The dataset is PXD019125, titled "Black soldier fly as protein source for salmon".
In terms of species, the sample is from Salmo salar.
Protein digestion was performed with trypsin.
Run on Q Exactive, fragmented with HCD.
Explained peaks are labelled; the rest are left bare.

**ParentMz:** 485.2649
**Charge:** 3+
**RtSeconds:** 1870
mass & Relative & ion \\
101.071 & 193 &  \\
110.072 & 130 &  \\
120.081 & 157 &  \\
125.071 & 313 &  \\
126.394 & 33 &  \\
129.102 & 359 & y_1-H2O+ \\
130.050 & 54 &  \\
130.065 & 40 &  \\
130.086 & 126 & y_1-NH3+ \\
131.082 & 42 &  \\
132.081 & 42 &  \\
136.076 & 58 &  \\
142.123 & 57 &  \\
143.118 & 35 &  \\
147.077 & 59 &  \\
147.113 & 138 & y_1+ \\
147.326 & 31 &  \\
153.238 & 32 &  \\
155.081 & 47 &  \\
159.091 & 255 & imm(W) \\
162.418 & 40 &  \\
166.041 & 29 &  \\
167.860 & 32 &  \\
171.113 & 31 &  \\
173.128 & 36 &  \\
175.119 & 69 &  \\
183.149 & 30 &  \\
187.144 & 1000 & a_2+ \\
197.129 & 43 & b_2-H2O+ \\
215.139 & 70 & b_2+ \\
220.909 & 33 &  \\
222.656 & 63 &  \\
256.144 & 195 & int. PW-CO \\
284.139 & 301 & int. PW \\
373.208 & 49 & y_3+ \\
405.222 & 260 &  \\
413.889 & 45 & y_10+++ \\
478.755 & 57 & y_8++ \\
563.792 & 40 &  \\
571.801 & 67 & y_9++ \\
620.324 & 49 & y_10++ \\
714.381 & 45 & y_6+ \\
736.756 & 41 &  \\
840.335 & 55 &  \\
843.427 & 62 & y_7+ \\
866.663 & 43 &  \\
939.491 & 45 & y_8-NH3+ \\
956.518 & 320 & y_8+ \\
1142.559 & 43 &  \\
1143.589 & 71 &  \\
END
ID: TIPWLENRAPEK [99%]
Explained intensity: 59%
Precursor neutral mass: 1452.773 Da
Order not fixed by the main ion series: T1-I2, N7-A9, P10-E11